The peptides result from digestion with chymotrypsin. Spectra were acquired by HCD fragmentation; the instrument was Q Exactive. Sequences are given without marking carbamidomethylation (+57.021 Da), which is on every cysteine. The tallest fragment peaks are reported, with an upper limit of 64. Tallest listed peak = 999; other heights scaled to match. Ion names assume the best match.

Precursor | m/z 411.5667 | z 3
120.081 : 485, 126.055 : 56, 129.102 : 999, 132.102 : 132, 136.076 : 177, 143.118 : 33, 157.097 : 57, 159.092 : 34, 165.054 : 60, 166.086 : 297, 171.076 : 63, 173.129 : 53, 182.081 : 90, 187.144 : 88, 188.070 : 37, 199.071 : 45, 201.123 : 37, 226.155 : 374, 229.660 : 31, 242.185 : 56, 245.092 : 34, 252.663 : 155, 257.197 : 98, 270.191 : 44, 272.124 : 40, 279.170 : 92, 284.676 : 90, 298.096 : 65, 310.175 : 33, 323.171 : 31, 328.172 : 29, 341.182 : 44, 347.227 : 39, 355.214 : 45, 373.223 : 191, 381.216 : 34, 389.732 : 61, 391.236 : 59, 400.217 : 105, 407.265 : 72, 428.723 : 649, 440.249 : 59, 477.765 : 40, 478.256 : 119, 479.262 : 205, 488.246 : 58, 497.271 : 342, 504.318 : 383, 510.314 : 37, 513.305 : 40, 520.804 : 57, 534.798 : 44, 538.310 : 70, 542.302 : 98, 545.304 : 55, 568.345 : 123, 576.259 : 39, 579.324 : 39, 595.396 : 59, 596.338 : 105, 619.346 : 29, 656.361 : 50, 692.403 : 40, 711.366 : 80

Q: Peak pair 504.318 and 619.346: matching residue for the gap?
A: The distance between the peaks is 115.028, which fits the residue mass of aspartate (D), 115.027.

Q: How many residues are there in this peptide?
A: The peptide is 11 residues long.

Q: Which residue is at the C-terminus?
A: Leucine or isoleucine (L/I)

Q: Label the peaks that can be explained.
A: 132.102 [y1+ +L] | 279.170 [y2+ +F] | 407.265 [y3+ +K] | 504.318 [y4+ +P] | 252.663 [y4++] | 619.346 [y5+ +D] | 310.175 [y5++] | 477.765 [b9++] | 199.071 [b2-H2O+] | 440.249 [b4-H2O+] | 497.271 [b5-H2O+] | 596.338 [b6-H2O+] | 711.366 [b7-H2O+] | 272.124 [int(GVD)] | 341.182 [int(DPK)] | 373.223 [int(PKF)] | 400.217 [int(KGVD)] | 120.081 [imm. F]

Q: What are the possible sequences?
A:
  ESLKGVDPKFL (0.99)

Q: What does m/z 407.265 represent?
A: The m/z 407.265 peak is y3+, meaning the last 3 residues (KFL), charge 1+.

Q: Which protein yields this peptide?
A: Large ribosomal subunit protein eL29 (RPL29, P47914), residues 30 to 40.

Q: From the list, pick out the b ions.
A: b9.

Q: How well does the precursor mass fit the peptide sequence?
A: The calculated m/z equals 411.5677; accordingly, the error equals -2.4 ppm.